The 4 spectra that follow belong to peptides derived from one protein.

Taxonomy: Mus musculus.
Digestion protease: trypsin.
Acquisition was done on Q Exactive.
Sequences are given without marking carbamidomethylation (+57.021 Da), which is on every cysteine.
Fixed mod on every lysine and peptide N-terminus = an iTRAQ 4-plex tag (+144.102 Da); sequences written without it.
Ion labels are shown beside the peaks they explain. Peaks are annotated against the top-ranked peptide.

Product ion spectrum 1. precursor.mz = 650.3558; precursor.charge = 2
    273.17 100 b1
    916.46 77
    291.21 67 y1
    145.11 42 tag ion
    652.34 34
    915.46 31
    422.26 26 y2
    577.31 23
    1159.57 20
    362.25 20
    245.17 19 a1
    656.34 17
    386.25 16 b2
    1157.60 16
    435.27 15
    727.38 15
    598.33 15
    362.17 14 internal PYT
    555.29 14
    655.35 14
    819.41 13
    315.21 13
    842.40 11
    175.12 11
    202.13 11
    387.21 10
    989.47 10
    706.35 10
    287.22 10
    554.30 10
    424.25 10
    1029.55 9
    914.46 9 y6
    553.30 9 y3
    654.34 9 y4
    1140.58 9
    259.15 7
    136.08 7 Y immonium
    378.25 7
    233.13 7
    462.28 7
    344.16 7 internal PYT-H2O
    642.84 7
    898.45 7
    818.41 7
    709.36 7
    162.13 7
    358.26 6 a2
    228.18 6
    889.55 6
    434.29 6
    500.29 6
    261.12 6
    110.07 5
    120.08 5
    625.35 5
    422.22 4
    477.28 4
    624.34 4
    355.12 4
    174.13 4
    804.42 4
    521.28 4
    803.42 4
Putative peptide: QIPYTMMK 99%

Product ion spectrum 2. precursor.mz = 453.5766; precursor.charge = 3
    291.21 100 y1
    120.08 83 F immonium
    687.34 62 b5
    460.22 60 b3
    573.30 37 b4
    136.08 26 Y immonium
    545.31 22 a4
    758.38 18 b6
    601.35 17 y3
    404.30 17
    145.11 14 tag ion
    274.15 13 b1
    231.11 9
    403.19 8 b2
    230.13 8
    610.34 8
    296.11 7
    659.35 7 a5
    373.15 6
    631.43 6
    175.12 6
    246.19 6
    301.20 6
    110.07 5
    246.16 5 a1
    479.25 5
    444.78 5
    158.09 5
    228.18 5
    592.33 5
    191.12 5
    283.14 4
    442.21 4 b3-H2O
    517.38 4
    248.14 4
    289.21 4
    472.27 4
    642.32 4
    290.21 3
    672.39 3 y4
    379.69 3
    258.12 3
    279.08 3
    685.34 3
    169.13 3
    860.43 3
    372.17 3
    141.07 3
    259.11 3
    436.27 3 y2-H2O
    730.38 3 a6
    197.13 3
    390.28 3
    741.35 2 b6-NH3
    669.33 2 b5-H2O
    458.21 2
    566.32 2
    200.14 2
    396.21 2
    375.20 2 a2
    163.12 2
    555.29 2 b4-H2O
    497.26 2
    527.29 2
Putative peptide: EEGLNAFYK 99%

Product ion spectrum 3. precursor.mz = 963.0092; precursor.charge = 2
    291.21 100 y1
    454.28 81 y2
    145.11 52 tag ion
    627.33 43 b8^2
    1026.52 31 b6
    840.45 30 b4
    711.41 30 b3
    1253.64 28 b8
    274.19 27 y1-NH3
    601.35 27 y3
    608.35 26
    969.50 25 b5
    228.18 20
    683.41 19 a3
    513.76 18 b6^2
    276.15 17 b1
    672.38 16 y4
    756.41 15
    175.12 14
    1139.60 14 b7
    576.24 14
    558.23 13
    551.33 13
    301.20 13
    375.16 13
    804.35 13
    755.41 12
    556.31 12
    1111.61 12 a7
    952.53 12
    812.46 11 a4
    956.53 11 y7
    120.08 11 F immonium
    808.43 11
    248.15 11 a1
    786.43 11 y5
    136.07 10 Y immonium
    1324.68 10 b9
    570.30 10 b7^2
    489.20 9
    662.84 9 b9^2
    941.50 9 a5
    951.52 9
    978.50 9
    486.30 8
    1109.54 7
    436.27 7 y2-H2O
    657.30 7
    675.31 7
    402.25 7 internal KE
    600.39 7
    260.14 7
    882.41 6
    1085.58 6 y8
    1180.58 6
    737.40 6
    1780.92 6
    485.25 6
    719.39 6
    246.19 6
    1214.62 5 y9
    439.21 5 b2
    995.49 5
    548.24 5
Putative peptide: MYKEEGLNAFYK 99%

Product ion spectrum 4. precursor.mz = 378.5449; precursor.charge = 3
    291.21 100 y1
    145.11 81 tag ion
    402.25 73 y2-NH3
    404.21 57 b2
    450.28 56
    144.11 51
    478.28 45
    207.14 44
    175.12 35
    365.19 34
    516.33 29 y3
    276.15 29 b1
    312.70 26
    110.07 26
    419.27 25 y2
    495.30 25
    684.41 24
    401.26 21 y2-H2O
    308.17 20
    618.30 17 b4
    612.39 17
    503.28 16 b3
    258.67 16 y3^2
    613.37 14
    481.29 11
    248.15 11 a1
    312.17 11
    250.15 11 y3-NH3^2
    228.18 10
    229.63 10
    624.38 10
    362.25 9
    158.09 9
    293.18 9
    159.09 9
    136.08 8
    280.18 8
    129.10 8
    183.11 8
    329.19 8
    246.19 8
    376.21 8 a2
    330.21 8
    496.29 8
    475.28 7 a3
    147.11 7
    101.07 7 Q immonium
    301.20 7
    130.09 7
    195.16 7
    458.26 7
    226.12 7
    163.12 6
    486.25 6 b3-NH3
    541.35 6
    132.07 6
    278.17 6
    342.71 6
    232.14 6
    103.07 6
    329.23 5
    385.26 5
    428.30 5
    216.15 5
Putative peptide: MQVDPQK 99%

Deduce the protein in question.
Solute carrier family 25 member 3 (Slc25a3, Q8VEM8).

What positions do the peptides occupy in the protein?
MQVDPQK (88-94), MYKEEGLNAFYK (202-213), EEGLNAFYK (205-213), QIPYTMMK (222-229).

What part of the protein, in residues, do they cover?
27 of 357 residues covered (8%).